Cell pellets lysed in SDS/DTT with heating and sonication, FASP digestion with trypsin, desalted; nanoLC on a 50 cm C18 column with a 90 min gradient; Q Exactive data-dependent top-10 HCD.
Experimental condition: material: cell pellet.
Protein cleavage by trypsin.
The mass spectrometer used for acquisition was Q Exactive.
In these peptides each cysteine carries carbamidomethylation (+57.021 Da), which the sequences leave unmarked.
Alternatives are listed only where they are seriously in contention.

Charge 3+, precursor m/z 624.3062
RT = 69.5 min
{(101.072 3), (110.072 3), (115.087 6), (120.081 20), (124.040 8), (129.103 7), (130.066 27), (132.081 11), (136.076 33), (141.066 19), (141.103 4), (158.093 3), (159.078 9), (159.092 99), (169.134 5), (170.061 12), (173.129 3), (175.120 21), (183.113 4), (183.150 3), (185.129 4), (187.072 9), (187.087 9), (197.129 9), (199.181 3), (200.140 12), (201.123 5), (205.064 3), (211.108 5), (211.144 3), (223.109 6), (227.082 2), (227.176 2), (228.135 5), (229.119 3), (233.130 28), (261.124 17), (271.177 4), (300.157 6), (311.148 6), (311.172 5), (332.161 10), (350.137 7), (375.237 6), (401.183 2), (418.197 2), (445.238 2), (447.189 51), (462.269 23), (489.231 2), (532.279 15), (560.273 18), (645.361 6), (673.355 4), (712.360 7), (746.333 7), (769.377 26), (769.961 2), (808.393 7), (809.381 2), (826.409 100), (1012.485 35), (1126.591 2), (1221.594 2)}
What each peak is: 175.120: y1 +R, 375.237: y3 +SI, 462.269: y4 +S, 712.360: y6 +SY, 769.377: y7 +G, 826.409: y8 +G, 1012.485: y9 +W, 187.072: b2 +AD, 447.189: b4 +PY, 746.333: b7 +ADL, 158.093: y1-NH3, 271.177: y2-NH3, 445.238: y4-NH3, 808.393: y8-H2O, 809.381: y8-NH3, 159.078: a2, 173.129: int. SI-CO, 183.113: int. SI-H2O, 199.181: int. LL-CO, 201.123: int. SI, 227.176: int. LL, 229.119: int. DL, 233.130: int. PY-CO, 261.124: int. PY, 300.157: int. ADL, 332.161: int. PYA, 350.137: int. YAD, 560.273: int. PYADL, 673.355: int. PYADLL, 136.076: imm. Y, 159.092: imm. W
Candidates:
1) ADPYADLLWGGSYSSIR (0.99)
Modified residues: none
Calculated mass: 1869.8897 Da
Mass error: +3.8 ppm
Order taken from the database: A1-D2, P3-Y4, A5-L7, S12-Y13, S15-I16